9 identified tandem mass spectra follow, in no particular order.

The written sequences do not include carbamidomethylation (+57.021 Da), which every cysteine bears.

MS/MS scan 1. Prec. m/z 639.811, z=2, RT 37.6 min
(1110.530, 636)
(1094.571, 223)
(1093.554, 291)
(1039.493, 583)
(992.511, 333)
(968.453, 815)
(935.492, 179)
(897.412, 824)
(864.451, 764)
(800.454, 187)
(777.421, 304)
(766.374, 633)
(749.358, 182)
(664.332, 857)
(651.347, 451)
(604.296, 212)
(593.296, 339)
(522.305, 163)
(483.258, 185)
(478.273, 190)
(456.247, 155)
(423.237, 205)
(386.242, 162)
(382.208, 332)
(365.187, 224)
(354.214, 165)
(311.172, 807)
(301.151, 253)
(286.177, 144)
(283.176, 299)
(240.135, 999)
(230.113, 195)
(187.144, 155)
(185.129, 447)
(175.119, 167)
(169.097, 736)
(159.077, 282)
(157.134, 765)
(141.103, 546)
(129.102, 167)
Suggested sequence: APAAAMDEVTFR, 0.99
Calculated mass: 1277.6074 Da
Assigned peaks: y1+ 175.119, y3+ 423.237, y4+ 522.305, y5+ 651.347, y6+ 766.374, y7+ 897.412, y8+ 968.453, y9+ 1039.493, y10+ 1110.530, y11++ 604.296, b2+ 169.097, b3+ 240.135, b4+ 311.172, b5+ 382.208, a2+ 141.103, a4+ 283.176, a5+ 354.214

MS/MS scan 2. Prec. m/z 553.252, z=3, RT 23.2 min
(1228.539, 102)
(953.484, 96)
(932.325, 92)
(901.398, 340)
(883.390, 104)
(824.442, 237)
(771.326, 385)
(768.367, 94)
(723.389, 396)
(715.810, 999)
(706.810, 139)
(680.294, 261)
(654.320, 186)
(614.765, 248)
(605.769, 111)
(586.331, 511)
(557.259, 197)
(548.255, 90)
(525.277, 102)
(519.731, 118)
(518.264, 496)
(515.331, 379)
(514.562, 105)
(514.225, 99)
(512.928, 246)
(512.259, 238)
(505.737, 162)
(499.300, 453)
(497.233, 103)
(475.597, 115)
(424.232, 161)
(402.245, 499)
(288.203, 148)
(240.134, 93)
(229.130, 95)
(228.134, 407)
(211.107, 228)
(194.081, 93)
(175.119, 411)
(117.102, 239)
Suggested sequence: VQAMDCETHSPQVR, 0.99
Calculated mass: 1656.7348 Da
Assigned peaks: y1+ 175.119, y3+ 402.245, y4+ 499.300, y5+ 586.331, y6+ 723.389, y7+ 824.442, y8+ 953.484, y9++ 557.259, y10+ 1228.539, y11++ 680.294, y12++ 715.810, b2+ 228.134, y9-H2O++ 548.255, y10-H2O++ 605.769, y12-H2O++ 706.810, y13-NH3++ 771.326, b2-NH3+ 211.107

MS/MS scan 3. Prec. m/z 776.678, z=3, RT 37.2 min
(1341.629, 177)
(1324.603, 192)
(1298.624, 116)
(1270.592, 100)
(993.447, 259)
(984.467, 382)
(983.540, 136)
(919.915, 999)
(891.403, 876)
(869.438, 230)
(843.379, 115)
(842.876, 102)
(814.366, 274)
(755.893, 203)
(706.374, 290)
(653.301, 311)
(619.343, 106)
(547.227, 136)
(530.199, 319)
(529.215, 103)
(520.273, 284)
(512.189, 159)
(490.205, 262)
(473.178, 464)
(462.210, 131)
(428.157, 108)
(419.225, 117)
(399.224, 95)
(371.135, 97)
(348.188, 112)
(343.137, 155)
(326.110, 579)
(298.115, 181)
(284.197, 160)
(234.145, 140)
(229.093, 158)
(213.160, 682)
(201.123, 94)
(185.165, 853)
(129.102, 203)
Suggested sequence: GGGGNFGPGPGSNFRGGSDGYGSGRG, 0.90
Calculated mass: 2327.0064 Da
Assigned peaks: y7+ 653.301, y17++ 814.366, y18++ 842.876, y19++ 891.403, y20++ 919.915, y21++ 993.447, b4+ 229.093, b5+ 343.137, b6+ 490.205, b7+ 547.227, b5-NH3+ 326.110, b6-NH3+ 473.178, b7-H2O+ 529.215, b7-NH3+ 530.199, a6+ 462.210, y18++ M+1 843.379

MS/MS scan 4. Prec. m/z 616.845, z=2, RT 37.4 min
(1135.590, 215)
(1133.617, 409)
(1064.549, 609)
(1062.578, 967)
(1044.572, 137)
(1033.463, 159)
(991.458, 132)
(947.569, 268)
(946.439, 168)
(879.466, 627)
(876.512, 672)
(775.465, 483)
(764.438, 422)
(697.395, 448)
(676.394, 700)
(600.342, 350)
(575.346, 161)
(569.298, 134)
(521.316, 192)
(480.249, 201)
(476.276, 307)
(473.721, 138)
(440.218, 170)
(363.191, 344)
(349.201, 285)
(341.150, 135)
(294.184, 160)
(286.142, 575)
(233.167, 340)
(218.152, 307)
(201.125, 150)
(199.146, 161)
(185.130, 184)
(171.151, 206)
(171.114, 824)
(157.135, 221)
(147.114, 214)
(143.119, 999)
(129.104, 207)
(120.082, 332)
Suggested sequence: VADATVTVISEK, 0.99
Calculated mass: 1231.6660 Da
Assigned peaks: y1+ 147.114, y3+ 363.191, y4+ 476.276, y5+ 575.346, y6+ 676.394, y7+ 775.465, y8+ 876.512, y10+ 1062.578, y11+ 1133.617, b2+ 171.114, b3+ 286.142, y1-H2O+ 129.104, y10-H2O+ 1044.572, b5-H2O+ 440.218, a2+ 143.119, int(TV) 201.125

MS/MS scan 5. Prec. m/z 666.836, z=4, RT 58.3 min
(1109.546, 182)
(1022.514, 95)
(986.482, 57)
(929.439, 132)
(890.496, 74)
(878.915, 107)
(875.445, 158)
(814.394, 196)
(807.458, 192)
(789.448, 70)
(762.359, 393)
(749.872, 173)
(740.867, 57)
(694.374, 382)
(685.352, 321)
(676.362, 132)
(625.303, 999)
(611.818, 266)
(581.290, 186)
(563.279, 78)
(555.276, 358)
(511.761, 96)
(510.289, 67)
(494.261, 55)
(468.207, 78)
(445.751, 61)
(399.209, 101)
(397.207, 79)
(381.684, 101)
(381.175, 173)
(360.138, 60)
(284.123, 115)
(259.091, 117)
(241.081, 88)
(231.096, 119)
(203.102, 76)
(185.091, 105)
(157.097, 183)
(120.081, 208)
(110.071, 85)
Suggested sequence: SPPADLLLTEEEFLSFLHPEHSR, 0.99
Calculated mass: 2663.3231 Da
Assigned peaks: y3+ 399.209, y5+ 625.303, y6+ 762.359, y6++ 381.684, y7+ 875.445, y8+ 1022.514, y8++ 511.761, y9+ 1109.546, y9++ 555.276, y10++ 611.818, y11++ 685.352, y12++ 749.872, y13++ 814.394, y14++ 878.915, y15++ 929.439, b2+ 185.091, b5+ 468.207, b6+ 581.290, b7+ 694.374, b8+ 807.458, y12-H2O++ 740.867, b6-H2O+ 563.279, b7-H2O+ 676.362, b8-H2O+ 789.448, b9-H2O+ 890.496, a2+ 157.097, int(TE-CO) 203.102, int(TE) 231.096, int(EE-H2O) 241.081, int(EE) 259.091, int(PAD) 284.123, int(TEE) 360.138, int(PPAD) 381.175, int(PADL) 397.207, int(PPADL) 494.261, int(PADLL) 510.289, imm H 110.071, imm F 120.081

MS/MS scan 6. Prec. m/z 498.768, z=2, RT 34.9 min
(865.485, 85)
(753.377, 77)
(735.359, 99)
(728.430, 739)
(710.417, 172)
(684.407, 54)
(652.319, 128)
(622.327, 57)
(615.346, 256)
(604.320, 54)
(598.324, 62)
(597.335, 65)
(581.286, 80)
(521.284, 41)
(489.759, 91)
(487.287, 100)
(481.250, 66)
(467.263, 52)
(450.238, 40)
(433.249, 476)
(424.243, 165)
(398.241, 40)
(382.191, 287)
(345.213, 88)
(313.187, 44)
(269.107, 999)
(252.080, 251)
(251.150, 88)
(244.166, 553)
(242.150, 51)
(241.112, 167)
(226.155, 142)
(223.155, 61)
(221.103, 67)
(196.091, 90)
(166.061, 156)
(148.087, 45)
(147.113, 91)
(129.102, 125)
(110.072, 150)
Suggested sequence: MHLQAATPK, 0.99
Calculated mass: 995.5222 Da
Assigned peaks: y1+ 147.113, y2+ 244.166, y3+ 345.213, y5+ 487.287, y6+ 615.346, y7+ 728.430, y8+ 865.485, y8++ 433.249, b2+ 269.107, b3+ 382.191, b5+ 581.286, b6+ 652.319, b7+ 753.377, y1-H2O+ 129.102, y2-H2O+ 226.155, y4-H2O+ 398.241, y6-H2O+ 597.335, y6-NH3+ 598.324, y7-H2O+ 710.417, y8-H2O++ 424.243, b7-H2O+ 735.359, a2+ 241.112, p-H2O++ 489.759, int(HL-CO) 223.155, int(LQ) 242.150, int(HL) 251.150, int(LQA) 313.187, imm H 110.072

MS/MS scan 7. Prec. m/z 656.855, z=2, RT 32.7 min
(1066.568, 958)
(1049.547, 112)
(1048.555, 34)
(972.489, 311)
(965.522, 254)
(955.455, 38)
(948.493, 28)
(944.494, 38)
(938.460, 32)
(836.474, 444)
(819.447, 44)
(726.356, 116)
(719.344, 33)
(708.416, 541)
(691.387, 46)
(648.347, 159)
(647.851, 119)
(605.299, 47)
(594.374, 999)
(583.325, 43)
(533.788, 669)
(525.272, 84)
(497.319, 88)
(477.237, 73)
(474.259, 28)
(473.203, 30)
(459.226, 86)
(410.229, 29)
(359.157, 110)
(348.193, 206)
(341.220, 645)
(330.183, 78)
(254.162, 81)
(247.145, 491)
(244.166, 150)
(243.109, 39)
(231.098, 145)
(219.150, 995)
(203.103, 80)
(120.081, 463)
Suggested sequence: FVTEQNPRPPK, 0.99
Calculated mass: 1311.6935 Da
Assigned peaks: y2+ 244.166, y3+ 341.220, y4+ 497.319, y5+ 594.374, y6+ 708.416, y7+ 836.474, y8+ 965.522, y9+ 1066.568, y9++ 533.788, y10++ 583.325, b2+ 247.145, b3+ 348.193, b4+ 477.237, b5+ 605.299, b6+ 719.344, b8+ 972.489, y6-NH3+ 691.387, y7-NH3+ 819.447, y7-NH3++ 410.229, y8-NH3+ 948.493, y8-H2O++ 474.259, y9-H2O+ 1048.555, y9-NH3+ 1049.547, y9-NH3++ 525.272, b3-H2O+ 330.183, b4-H2O+ 459.226, a2+ 219.150, a8+ 944.494, p-H2O++ 647.851, p-NH3++ 648.347, int(TE-CO) 203.103, int(TE) 231.098, int(QN) 243.109, int(PR) 254.162, int(TEQ) 359.157, int(TEQN) 473.203, imm F 120.081

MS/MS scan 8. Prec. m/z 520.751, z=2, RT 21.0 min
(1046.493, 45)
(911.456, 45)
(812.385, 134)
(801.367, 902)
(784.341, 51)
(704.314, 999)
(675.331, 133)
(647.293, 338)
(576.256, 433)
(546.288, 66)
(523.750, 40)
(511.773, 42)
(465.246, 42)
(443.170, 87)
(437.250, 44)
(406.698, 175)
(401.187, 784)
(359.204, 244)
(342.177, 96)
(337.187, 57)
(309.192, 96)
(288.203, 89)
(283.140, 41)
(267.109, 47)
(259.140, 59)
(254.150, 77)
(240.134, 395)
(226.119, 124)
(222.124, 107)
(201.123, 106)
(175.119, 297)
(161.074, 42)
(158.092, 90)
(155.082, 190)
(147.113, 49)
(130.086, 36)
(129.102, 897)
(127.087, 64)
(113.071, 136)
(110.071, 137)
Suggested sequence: (pyro)-QKPGAGCPSR, 0.99
Calculated mass: 1039.4869 Da
Assigned peaks: y1+ 175.119, y3+ 359.204, y5+ 576.256, y6+ 647.293, y7+ 704.314, y8+ 801.367, y8++ 401.187, b2+ 240.134, b3+ 337.187, b5+ 465.246, y1-NH3+ 158.092, y3-NH3+ 342.177, y8-NH3+ 784.341, y9-H2O+ 911.456, b2-H2O+ 222.124, a3+ 309.192, a5+ 437.250, int(PG-CO) 127.087, int(PG) 155.082, int(PGA) 226.119, int(PGAG) 283.140, int(PGAGC) 443.170

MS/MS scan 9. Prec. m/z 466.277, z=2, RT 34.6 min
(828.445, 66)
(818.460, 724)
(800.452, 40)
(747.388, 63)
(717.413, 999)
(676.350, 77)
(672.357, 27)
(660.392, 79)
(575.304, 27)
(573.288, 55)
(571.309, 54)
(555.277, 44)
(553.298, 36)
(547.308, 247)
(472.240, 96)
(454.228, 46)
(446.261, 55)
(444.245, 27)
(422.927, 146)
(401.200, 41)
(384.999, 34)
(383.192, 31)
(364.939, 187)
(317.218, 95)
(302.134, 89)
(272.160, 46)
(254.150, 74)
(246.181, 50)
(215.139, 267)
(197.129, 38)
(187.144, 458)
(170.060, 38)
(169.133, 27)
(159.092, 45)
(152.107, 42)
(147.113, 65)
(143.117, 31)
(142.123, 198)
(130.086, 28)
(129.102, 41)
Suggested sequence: ITGITEAVK, 0.99
Calculated mass: 930.5386 Da
Assigned peaks: y1+ 147.113, y2+ 246.181, y3+ 317.218, y4+ 446.261, y5+ 547.308, y6+ 660.392, y7+ 717.413, y8+ 818.460, b2+ 215.139, b3+ 272.160, y1-H2O+ 129.102, y1-NH3+ 130.086, y8-H2O+ 800.452, b2-H2O+ 197.129, b3-H2O+ 254.150, a2+ 187.144, int(TEA) 302.134, int(GITE) 401.200

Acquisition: Species sampled: Homo sapiens. Note that fragmentation was by HCD.